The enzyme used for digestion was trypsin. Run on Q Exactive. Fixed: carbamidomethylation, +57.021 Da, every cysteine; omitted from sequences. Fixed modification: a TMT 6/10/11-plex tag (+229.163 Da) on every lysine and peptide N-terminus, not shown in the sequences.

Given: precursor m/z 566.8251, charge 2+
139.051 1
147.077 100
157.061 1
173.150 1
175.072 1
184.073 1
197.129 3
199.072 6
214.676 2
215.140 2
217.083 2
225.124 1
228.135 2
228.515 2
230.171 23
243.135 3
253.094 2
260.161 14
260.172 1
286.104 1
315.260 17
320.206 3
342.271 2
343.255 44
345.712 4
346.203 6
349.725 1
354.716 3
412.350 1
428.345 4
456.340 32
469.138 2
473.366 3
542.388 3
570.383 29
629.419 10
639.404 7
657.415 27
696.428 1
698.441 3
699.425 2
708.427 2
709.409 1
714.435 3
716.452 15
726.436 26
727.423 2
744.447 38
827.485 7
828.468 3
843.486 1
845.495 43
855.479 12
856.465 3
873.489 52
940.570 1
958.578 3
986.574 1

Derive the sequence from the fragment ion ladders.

The 2+ precursor at m/z 566.8251 corresponds to a neutral mass of 1131.636 Da.

b series, reading in from the N-terminus, initial value a proton (1.007):
b1 343.255: +342.248 = L/I with the terminal +229.16
b2 456.340: +113.085 = L/I
b3 570.383: +114.043 = N
b4 657.415: +87.032 = S
b5 744.447: +87.032 = S
b6 873.489: +129.042 = E
b7 986.574: +113.085 = L/I
Remainder from the last b ion to MH+ minus water: 128.06 = Q

matched_peptide = IINSSEIQ; calculated_mass = 1131.634 Da. The ladders do not distinguish L from I.

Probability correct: 99%
Matched peaks:
- 147.077: y1
- 260.161: y2
- 343.255: b1
- 456.340: b2
- 570.383: b3
- 657.415: b4
- 744.447: b5
- 873.489: b6
- 986.574: b7
- 243.135: y2-NH3
- 639.404: b4-H2O
- 726.436: b5-H2O
- 727.423: b5-NH3
- 855.479: b6-H2O
- 856.465: b6-NH3
- 315.260: a1
- 428.345: a2
- 542.388: a3
- 629.419: a4
- 716.452: a5
- 845.495: a6
- 958.578: a7
- 157.061: internal SS-H2O
- 175.072: internal SS
- 199.072: internal SE-H2O
- 217.083: internal SE
- 228.135: internal IN
- 230.171: whole tag